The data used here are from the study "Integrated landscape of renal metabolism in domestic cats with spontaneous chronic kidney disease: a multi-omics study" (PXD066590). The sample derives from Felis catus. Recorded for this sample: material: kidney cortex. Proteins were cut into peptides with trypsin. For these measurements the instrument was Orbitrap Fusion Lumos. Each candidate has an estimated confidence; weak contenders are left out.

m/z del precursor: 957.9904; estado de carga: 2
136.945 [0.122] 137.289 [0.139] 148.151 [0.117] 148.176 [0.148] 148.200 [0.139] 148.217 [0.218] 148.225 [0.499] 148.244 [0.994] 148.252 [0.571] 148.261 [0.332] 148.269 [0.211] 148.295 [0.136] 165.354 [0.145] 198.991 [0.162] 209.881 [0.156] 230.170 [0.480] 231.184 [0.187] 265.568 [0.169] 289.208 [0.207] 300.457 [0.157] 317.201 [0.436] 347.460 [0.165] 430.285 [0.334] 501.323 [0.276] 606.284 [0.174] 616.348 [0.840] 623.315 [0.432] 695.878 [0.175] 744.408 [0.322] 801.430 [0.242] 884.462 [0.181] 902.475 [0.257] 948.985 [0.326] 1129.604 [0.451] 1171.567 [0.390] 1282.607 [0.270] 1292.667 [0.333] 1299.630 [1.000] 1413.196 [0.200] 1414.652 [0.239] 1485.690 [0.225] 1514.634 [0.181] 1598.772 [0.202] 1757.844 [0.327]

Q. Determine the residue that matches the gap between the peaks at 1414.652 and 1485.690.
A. For a gap of 71.038, the match is alanine (A), with residue mass 71.037.

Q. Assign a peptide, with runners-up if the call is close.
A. (tmt)-SLADQGTINYPYSTR
Est. probability: 0.99

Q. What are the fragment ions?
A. {"623.32": "y5", "1171.57": "y10", "1299.63": "y11 +Q", "1414.65": "y12 +D", "1485.69": "y13 +A", "1598.77": "y14 +L", "317.20": "b1 +(tmt)-S", "430.29": "b2 +L", "501.32": "b3 +A", "616.35": "b4 +D", "744.41": "b5 +Q", "801.43": "b6 +G", "902.48": "b7 +T", "1129.60": "b9 +IN", "1292.67": "b10 +Y", "606.28": "y5-17", "1282.61": "y11-17", "884.46": "b7-18", "289.21": "a1", "948.99": "precursor-18^2", "230.17": "tag ion"}

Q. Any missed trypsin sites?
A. No missed sites.

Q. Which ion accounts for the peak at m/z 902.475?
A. That peak, m/z 902.475, is b7: the first 7 residues (SLADQGT), charge 1+.

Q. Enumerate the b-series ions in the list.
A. b1, b2, b3, b4, b5, b6, b7, b9 and b10.

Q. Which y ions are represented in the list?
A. y5, y10, y11, y12, y13 and y14.